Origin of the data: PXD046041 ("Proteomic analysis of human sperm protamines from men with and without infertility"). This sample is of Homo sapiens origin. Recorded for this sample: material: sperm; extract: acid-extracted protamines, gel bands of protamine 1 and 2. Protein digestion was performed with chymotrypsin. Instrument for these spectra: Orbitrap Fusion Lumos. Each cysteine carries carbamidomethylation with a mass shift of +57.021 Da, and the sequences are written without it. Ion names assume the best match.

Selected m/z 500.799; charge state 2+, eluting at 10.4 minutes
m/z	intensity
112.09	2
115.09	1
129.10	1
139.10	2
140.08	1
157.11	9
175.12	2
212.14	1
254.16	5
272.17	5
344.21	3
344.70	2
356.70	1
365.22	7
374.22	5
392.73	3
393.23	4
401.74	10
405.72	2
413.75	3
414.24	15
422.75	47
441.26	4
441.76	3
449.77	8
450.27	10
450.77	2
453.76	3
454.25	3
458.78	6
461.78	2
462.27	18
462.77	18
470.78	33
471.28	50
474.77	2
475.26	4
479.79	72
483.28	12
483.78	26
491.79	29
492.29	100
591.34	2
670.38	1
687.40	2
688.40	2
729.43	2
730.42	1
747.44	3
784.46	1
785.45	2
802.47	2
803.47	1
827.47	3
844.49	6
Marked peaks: 175.12 -> y1 +R, 272.17 -> y2 +P, 591.34 -> y4 +YR, 747.44 -> y5 +R, 374.22 -> y5^2, 844.49 -> y6 +P, 422.75 -> y6^2, 254.16 -> b2 +RP, 729.43 -> b5 +RYR, 365.22 -> b5^2, 413.75 -> b6^2 +P, 157.11 -> y1-18, 730.42 -> y5-17, 827.47 -> y6-17, 414.24 -> y6-17^2, 356.70 -> b5-17^2, 491.79 -> prec-18^2, 492.29 -> prec-17^2, 670.38 -> internal PRYRP, 112.09 -> imm. R-17
Candidate: RPRYRPR
Reliability: favoured
Also possible: none close
Observed mass: 999.583 Da